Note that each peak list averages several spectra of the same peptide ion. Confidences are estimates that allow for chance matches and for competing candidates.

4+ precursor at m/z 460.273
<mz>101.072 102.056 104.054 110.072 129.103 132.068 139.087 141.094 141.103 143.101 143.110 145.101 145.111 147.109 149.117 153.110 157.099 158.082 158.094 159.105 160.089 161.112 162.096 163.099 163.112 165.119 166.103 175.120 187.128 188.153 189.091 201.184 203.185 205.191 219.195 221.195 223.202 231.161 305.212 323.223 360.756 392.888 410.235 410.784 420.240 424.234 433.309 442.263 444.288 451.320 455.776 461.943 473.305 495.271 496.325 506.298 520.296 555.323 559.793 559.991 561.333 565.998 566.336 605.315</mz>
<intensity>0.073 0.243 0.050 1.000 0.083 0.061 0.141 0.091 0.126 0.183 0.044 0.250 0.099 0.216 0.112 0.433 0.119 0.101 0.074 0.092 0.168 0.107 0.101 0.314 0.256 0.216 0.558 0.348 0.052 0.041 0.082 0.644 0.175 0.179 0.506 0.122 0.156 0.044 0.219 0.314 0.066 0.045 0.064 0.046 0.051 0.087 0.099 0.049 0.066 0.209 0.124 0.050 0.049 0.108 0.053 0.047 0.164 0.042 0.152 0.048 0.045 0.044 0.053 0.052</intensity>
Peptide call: (+304.21)-REQEAAELK(+304.21)R
Confidence in the match: 90%
Modified residues: an iTRAQ 8-plex tag on the N-terminus and an iTRAQ 8-plex tag on K9
Cleavages seen: 5 of 9
Taxon: Escherichia coli
Residues whose order the peaks leave open: E2-E4, L8-K9
Ion assignments: Imm-Q at 101.072, Imm-E at 102.056, y1-NH3 at 158.094, y1 at 175.120, b1 2+ at 231.161, tag ion at 305.212, y3 2+ at 360.756, b4 2+ at 424.234, prec-H2O 4+ at 455.776, b6 2+ at 495.271, b9 3+ at 555.323, b7 2+ at 559.793

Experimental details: Species sampled: Escherichia coli. Fragmentation | HCD.